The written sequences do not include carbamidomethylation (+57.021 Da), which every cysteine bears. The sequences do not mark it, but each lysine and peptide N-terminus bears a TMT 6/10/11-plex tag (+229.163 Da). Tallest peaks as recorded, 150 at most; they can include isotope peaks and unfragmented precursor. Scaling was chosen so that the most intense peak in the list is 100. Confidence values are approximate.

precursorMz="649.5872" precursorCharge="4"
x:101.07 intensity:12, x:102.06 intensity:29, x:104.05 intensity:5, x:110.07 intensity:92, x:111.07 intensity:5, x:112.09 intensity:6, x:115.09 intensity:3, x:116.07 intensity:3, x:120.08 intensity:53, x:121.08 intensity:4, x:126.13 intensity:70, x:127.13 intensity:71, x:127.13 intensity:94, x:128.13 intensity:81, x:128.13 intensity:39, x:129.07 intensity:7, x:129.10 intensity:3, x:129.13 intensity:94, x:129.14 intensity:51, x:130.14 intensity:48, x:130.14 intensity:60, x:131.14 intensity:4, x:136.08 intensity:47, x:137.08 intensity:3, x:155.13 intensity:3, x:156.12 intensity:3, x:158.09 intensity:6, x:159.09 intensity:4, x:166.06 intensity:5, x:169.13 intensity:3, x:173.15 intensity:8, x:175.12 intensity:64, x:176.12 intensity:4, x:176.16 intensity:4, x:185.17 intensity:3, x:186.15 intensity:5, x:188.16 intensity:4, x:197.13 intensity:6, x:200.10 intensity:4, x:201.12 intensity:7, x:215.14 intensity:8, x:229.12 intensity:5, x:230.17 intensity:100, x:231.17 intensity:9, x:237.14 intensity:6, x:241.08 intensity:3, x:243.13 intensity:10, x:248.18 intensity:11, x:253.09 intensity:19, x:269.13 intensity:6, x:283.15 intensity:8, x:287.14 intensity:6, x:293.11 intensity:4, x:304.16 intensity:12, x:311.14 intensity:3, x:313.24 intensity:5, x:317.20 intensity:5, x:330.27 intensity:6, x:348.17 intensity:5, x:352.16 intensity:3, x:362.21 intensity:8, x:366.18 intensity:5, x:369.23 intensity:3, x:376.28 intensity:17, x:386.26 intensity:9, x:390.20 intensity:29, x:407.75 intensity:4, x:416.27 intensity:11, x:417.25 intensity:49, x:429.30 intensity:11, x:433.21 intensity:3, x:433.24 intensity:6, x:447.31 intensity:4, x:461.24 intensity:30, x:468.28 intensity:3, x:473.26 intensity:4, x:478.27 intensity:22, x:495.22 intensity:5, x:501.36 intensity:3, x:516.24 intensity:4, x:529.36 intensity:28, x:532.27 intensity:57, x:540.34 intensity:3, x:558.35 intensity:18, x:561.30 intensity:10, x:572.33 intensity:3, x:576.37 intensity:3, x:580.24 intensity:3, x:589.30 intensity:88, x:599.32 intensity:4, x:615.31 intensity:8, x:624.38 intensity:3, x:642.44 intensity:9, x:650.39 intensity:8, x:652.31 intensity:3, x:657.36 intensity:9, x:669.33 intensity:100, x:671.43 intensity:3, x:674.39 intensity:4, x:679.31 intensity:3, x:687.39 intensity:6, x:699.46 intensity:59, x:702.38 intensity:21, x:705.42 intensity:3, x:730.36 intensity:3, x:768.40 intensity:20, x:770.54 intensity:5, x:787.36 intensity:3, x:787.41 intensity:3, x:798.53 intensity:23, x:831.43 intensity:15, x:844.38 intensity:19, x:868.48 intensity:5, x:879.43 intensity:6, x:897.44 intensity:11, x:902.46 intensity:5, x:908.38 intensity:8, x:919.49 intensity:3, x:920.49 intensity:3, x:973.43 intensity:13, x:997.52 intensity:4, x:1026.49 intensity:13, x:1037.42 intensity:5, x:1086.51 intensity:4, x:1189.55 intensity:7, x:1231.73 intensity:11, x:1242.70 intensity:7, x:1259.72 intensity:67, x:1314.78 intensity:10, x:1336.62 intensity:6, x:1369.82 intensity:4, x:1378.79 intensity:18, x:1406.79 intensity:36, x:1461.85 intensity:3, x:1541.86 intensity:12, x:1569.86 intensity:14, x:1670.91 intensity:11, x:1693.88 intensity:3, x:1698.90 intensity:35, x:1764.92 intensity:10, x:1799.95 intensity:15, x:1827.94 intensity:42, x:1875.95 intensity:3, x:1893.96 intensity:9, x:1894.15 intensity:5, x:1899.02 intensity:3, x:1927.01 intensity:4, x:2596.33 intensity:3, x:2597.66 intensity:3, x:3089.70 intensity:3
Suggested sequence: CAQIEAKFYEEVHDLER
ID confidence: secure
Other contenders: none
Molecular formula: C109[13C]8H181N27[15N]2O35S; Monoisotopic mass: 2594.3205 Da; Explained intensity: 81%; Backbone bonds with an ion: 16 of 16; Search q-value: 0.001; From protein: Nucleosome assembly protein 1-like 1 (NAP1L1, P55209); Protein positions: 88-104; Measured neutral mass: 2594.320 Da; Order not shown by the fragments: none
Matched peaks:
y1 +R: 175.12
y2 +E: 304.16
y3 +L: 417.25
y4 +D: 532.27
y5 +H: 669.33
y6 +V: 768.40
y7 +E: 897.44
y8 +E: 1026.49
y9 +Y: 1189.55
y10 +F: 1336.62
y11 +K: 1693.88
y12 +A: 1764.92
y13 +E: 1893.96
b1 +C: 390.20
b2 +A: 461.24
b3 +Q: 589.30
b4 +I: 702.38
b5 +E: 831.43
b6 +A: 902.46
b7 +K: 1259.72
b8 +F: 1406.79
b9 +Y: 1569.86
b10 +E: 1698.90
b11 +E: 1827.94
b12 +V: 1927.01
y1-17: 158.09
y2-17: 287.14
y5-17: 652.31
y7-18: 879.43
y13-18: 1875.95
b7-17: 1242.70
a1: 362.21
a2: 433.24
a3: 561.30
a4: 674.39
a7: 1231.73
a8: 1378.79
a9: 1541.86
a10: 1670.91
a11: 1799.95
a12: 1899.02
internal AQ: 200.10
internal EV-28: 201.12
internal IE-28: 215.14
internal EV: 229.12
internal VH: 237.14
internal IE: 243.13
internal HD: 253.09
internal FY-28: 283.15
internal YE: 293.11
internal FY: 311.14
internal EVH-18: 348.17
internal VHD: 352.16
internal EVH: 366.18
internal AK: 429.30
internal EEVH: 495.22
internal EAK-18: 540.34
internal EAK: 558.35
internal AKF: 576.37
internal IEAK: 671.43
internal EAKF: 705.42
imm(Q): 101.07
imm(E): 102.06
imm(H): 110.07
imm(R-17): 112.09
imm(F): 120.08
imm(Y): 136.08
cleaved tag: 230.17
reporter ion: 126.13
reporter ion: 127.13
reporter ion: 127.13
reporter ion: 128.13
reporter ion: 128.13
reporter ion: 129.13
reporter ion: 129.14
reporter ion: 130.14
reporter ion: 130.14
reporter ion: 131.14
imm(H) isotope: 111.07
imm(F) isotope: 121.08
imm(Y) isotope: 137.08
y1 isotope: 176.12
cleaved tag isotope: 231.17

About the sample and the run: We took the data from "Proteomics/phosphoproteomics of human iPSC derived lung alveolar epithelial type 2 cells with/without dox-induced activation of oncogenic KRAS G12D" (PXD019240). The sample under study is from Homo sapiens. Proteolysis was carried out with trypsin. Data were collected on Q Exactive HF-X. Multiply charged fragments may be listed at their singly charged m/z, since the data were charge-deconvoluted.